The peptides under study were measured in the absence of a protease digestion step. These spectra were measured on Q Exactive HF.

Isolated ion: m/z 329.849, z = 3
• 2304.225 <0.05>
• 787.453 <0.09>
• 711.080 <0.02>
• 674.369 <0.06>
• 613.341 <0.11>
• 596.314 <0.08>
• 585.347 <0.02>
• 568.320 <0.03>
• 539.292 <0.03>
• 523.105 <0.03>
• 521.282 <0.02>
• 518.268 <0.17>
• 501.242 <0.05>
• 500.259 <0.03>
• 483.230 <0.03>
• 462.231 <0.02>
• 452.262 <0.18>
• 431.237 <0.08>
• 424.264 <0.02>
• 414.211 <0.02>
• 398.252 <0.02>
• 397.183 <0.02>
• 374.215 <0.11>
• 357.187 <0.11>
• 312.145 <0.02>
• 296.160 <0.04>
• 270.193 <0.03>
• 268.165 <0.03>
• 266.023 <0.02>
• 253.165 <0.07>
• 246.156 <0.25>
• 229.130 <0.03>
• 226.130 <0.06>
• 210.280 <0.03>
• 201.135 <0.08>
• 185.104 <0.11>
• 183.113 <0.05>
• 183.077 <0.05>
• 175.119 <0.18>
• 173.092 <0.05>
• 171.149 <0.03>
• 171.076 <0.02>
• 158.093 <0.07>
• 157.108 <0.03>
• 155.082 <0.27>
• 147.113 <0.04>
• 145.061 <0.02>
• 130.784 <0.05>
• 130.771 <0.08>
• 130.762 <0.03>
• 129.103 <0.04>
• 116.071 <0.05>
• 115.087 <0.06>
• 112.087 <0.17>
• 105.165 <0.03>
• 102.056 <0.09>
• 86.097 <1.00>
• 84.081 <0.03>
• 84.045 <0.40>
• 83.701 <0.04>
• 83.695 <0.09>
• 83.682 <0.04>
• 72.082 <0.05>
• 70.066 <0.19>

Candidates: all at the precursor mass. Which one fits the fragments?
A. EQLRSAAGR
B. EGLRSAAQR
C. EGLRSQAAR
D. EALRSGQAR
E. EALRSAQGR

Option: D; peptide: EALRSGQAR. The b and y ion matches total 2 for A, 2 for B, 2 for C, 7 for D and 5 for E.

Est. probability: 0.99
What each peak is:
mz,ion
175.119,y1
246.156,y2
374.215,y3
431.237,y4
518.268,y5
674.369,y6
787.453,y7
157.108,y1-18
158.093,y1-17
229.130,y2-17
357.187,y3-17
414.211,y4-17
500.259,y5-18
501.242,y5-17
183.077,b2-18
296.160,b3-18
452.262,b4-18
539.292,b5-18
596.314,b6-18
102.056,a1
173.092,a2
145.061,internal SG
270.193,internal LR
84.045,imm. E-18
86.097,imm. L/I
112.087,imm. R-17